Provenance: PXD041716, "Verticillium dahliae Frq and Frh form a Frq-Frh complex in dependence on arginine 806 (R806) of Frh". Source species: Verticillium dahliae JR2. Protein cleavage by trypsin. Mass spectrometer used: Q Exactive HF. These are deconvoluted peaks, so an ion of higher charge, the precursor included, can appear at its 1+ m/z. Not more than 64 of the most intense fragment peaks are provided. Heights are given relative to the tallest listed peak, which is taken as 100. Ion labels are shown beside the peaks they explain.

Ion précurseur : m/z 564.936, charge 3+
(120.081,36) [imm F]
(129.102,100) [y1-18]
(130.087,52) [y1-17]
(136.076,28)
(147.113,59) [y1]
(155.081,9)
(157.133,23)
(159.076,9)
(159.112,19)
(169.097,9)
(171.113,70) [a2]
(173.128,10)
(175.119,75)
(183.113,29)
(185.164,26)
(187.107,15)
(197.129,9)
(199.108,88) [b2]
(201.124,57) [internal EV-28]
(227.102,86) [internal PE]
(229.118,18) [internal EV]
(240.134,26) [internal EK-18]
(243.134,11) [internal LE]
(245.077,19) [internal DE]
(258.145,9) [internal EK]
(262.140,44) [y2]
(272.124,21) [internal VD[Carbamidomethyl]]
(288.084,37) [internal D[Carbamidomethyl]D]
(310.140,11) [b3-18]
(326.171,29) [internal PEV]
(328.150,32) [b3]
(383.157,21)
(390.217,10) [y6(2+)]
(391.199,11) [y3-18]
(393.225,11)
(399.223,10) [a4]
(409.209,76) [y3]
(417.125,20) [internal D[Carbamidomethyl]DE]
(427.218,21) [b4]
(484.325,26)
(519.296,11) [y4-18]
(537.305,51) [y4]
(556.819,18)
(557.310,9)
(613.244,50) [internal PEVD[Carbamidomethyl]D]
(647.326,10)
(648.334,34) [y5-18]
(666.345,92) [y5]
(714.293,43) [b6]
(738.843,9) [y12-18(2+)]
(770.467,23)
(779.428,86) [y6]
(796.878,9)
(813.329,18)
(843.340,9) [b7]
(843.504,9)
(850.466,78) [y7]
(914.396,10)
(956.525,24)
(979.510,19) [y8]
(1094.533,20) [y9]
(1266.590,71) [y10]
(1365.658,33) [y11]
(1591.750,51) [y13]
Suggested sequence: TPEVD[Carbamidomethyl]DEALEKFDK (prob. 80%) or TPEVDD[Carbamidomethyl]EALEKFDK (prob. 10%)
Positional isomers that this scan does not fully resolve.
Measured neutral mass: 1691.786 Da